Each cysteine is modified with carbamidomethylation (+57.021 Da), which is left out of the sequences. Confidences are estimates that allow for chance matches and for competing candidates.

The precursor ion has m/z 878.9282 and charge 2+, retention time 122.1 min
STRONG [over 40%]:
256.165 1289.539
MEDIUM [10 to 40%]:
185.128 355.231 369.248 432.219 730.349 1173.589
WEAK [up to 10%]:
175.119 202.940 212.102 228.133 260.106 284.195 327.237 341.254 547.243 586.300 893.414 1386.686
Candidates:
#1 IAALVPMEQAADDAGER, highly likely
Modified residues: none
Precursor mass error: -2.4 ppm
Share of listed intensity explained: 74%
Backbone bonds with an ion: 7 of 16
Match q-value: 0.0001
Assignments: 175.119 is y1, 185.128 is b2, 256.165 is b3, 284.195 is int. ALV, 341.254 is a4, 355.231 is int. AALV, 369.248 is b4, 432.219 is y4, 547.243 is y5, 1289.539 is y12

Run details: The sample originates from Pseudomonas aeruginosa PAO1. Proteomic study of how zinc availability affects Pseudomonas aeruginosa, comparing cultures grown in M9 minimal medium with or without 14.2 µM added Zn2+. Strain MPAO1 and a cntM knockout unable to make the zinc-complexing metabolite pseudopaline were used, with biological triplicates analysed by both DDA and DIA. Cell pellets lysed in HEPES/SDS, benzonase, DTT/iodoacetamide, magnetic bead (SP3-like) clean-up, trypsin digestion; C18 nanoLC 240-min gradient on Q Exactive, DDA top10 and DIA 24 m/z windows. The sample: material: cells; medium: M9 minimal medium; time: 16 h (mid-log phase). The peptides result from digestion with trypsin. Instrument of acquisition: Q Exactive.